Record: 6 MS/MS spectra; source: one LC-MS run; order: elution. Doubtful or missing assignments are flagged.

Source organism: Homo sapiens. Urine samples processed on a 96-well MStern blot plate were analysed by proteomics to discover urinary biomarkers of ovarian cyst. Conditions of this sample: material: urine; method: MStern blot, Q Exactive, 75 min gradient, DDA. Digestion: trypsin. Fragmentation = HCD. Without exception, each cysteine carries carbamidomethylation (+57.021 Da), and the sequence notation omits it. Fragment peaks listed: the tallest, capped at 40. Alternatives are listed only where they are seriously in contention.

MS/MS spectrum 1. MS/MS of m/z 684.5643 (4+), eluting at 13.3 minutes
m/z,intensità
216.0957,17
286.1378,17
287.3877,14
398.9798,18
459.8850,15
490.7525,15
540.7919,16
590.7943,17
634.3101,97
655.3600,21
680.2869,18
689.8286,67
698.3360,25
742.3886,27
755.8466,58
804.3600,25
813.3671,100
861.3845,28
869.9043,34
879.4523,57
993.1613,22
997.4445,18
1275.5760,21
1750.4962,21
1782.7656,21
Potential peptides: {"GKDSYETSQLDDQSAETHSHKQSR at M+1": 0.90}
Mods: none
Monoisotopic mass: 2733.2226 Da
Explained intensity: 74%
Protein match: Osteopontin (SPP1, P10451)
Residues the ladder does not order: G1-E6, T7-Q9, A15-E16, H20-R24
Peak labels: internal-SQ 216.0957; y8^2+ 490.7525; y10^2+ 590.7943; y11^2+ 634.3101; y5 655.3600; b6 680.2869; y12-NH3^2+ 689.8286; y12^2+ 698.3360; y6 742.3886; y13^2+ 755.8466; y14^2+ 813.3671; y15-NH3^2+ 861.3845; y15^2+ 869.9043; y7 879.4523

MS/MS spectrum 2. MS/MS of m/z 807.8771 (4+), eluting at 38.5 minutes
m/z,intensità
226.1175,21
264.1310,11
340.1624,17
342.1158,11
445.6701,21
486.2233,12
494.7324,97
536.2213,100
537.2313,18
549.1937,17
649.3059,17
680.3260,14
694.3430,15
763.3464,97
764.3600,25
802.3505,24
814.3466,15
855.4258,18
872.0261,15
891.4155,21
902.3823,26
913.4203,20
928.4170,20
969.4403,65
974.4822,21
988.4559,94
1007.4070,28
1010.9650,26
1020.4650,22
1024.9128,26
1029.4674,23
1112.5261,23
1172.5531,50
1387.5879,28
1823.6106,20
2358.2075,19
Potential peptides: {"NCHHSGSQVPLIHCNLTTPSPQNISNCR": 0.90}
Mods: only the fixed ones
Monoisotopic mass: 3227.4771 Da
Precursor mass error: +0.7 ppm
Explained intensity: 55%
Protein match: Non-secretory ribonuclease (RNASE2, P10153)
Residues the ladder does not order: N1-H4, S5-V9, P10-S20, P21-Q22, S25-R28
Peak labels: internal-PQ 226.1175; internal-PQN 340.1624; b8-H2O^2+ 445.6701; y8-NH3^2+ 486.2233; y8^2+ 494.7324; y4 536.2213; b4 549.1937; y5 649.3059; y6 763.3464; b17-H2O^2+ 969.4403; y8 988.4559; b9 1007.4070; b18-NH3^2+ 1020.4650

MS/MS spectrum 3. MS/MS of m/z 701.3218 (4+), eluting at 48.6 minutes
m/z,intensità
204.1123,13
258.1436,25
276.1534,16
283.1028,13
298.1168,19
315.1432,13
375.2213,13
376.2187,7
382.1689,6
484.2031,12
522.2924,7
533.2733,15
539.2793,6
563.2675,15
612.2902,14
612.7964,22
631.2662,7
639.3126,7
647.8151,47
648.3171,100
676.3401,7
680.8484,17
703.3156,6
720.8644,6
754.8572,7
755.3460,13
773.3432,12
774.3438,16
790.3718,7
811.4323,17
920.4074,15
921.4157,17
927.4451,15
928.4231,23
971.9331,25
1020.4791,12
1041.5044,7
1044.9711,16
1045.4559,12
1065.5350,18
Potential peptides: {"WQQGNVFSCSVMHEALHNHYTQK at M+1": 0.45, "WQQGNVFSCSVMHEALHN(deam)HYTQK": 0.30, "WQEGNVFSCSVMHEALHNHYTQK": 0.10}
Peak labels (first sequence): y2-NH3 258.1436; b2-NH3 298.1168; b2 315.1432; y3 376.2187; y4 539.2793; y10-NH3^2+ 612.2902; y10-NH3^2+ M+1 612.7964; y5 676.3401; y12^2+ 754.8572; y6-NH3 773.3432; y6-NH3 M+1 774.3438; y6 790.3718; y7 927.4451; y17^2+ 1044.9711

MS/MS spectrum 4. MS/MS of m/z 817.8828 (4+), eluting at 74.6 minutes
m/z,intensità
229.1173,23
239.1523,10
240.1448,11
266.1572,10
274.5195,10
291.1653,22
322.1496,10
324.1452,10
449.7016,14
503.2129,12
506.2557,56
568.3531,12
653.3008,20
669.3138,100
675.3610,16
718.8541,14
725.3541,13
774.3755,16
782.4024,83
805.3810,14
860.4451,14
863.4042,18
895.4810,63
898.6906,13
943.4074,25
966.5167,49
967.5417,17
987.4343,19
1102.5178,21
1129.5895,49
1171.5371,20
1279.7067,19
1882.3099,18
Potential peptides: {"SPHWGSTYSVSVVETDYDQYALLYSQGSK at M+1": 0.90}
Mods: none
Monoisotopic mass: 3266.5044 Da
Explained intensity: 58%
Protein match: Prostaglandin-H2 D-isomerase (PTGDS, P41222)
Residues the ladder does not order: S1-H3, W4-Q19, S25-Q26, G27-K29
Peak labels: internal-VE 229.1173; y3 291.1653; b3 322.1496; internal-HW 324.1452; b8-H2O^2+ 449.7016; y5 506.2557; y6 669.3138; y7 782.4024; y8 895.4810; y9 966.5167; y10 1129.5895

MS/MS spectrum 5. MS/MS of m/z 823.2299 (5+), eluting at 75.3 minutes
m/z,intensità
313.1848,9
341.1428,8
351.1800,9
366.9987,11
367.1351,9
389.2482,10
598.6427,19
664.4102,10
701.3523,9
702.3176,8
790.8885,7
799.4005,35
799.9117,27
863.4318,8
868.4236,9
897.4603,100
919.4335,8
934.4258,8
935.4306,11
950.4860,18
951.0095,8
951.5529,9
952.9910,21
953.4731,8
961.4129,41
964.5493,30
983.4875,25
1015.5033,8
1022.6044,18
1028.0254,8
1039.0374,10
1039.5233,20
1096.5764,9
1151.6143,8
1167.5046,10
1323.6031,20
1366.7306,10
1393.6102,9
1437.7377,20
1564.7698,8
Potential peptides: {"LQAQSLLPAVCHHPALPQDLQPVCASQEASSIFKTLR at M+1": 0.75, "LQAQSLLPAVCHHPALPQ(deam)DLQPVCASQEASSIFKTLR": 0.05, "LQAQ(deam)SLLPAVCHHPALPQDLQPVCASQEASSIFKTLR": 0.05}
Protein match: Guanylate cyclase activator 2B (GUCA2B, Q16661)
Peak labels (first sequence): b3 313.1848; internal-PQD 341.1428; y3 389.2482; y16^3+ 598.6427; y5 664.4102; y14-NH3^2+ 790.8885; y14^2+ 799.4005; y16^2+ 897.4603; y8 951.5529; y9 1022.6044; b19^2+ 1039.0374; y12 1366.7306; b13-H2O 1437.7377

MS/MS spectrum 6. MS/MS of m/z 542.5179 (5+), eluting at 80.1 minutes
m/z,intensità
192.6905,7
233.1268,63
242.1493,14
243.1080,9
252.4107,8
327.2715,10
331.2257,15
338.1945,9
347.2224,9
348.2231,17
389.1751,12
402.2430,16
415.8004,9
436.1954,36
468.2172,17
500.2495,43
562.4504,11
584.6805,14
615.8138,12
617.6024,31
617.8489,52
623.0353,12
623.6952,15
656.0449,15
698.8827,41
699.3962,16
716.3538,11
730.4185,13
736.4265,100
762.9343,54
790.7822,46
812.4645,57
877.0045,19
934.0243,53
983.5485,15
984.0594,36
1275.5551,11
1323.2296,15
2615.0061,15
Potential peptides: {"LKPYGALVDKVKSFTKRFIDNLR": 0.90}
Mods: none
Monoisotopic mass: 2707.5537 Da
Precursor mass error: -0.2 ppm
Explained intensity: 50%
Protein match: Collagen alpha-1(VI) chain (COL6A1, P12109)
Residues the ladder does not order: L1-P3, G5-L7, S13-D20, N21-R23
Peak labels: internal-GAL 242.1493; y3 402.2430; y4-NH3 500.2495; y14^3+ 584.6805; y15^3+ 623.0353; y16^3+ 656.0449; y11^2+ 698.8827; y19^3+ 736.4265; y12^2+ 762.9343; y20^3+ 790.7822; y13^2+ 812.4645; y15^2+ 934.0243; y16^2+ 983.5485